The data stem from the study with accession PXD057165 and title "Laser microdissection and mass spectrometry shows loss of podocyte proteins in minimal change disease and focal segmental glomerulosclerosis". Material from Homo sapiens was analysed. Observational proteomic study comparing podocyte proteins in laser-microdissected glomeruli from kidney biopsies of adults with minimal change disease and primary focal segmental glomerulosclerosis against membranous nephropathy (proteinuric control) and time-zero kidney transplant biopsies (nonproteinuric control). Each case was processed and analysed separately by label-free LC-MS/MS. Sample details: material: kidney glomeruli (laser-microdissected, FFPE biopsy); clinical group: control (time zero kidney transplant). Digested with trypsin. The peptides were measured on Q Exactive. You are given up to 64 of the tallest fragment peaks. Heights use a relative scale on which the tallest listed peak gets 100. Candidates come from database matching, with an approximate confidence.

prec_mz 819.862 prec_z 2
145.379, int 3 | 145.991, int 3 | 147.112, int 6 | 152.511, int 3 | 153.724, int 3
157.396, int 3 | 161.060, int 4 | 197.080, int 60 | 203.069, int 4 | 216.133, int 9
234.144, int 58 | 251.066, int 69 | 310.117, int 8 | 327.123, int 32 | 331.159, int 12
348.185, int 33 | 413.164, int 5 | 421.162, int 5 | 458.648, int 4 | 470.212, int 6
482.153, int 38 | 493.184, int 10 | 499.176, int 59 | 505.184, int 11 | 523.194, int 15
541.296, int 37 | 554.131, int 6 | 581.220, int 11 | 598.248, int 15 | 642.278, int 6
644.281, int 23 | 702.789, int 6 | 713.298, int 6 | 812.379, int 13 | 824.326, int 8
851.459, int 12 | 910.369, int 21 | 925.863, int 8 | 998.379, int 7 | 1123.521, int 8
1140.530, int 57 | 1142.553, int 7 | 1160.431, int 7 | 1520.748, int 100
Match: FNAHGDANTIVC[Trioxidation]NSK [fairly confident]
Modifications: trioxidation on C12
Formula: C66H103N21O26S
Species: Homo sapiens
Fragment matches:
145.379, int 3 "?" | 145.991, int 3 "?" | 147.112, int 6 "y1+" | 152.511, int 3 "?" | 153.724, int 3 "?"
157.396, int 3 "?" | 161.060, int 4 "?" | 197.080, int 60 "?" | 203.069, int 4 "?" | 216.133, int 9 "y2-H2O+"
234.144, int 58 "y2+" | 251.066, int 69 "int(VC[Trioxidation])" | 310.117, int 8 "?" | 327.123, int 32 "?" | 331.159, int 12 "y3-NH3+"
348.185, int 33 "y3+" | 413.164, int 5 "?" | 421.162, int 5 "?" | 458.648, int 4 "?" | 470.212, int 6 "b4+"
482.153, int 38 "y4-NH3+" | 493.184, int 10 "?" | 499.176, int 59 "y4+" | 505.184, int 11 "?" | 523.194, int 15 "?"
541.296, int 37 "?" | 554.131, int 6 "?" | 581.220, int 11 "y5-NH3+" | 598.248, int 15 "y5+" | 642.278, int 6 "?"
644.281, int 23 "?" | 702.789, int 6 "?" | 713.298, int 6 "b7+" | 812.379, int 13 "y7+" | 824.326, int 8 "?"
851.459, int 12 "?" | 910.369, int 21 "b9-H2O+" | 925.863, int 8 "?" | 998.379, int 7 "?" | 1123.521, int 8 "b11-NH3+"
1140.530, int 57 "b11+" | 1142.553, int 7 "?" | 1160.431, int 7 "?" | 1520.748, int 100 "?"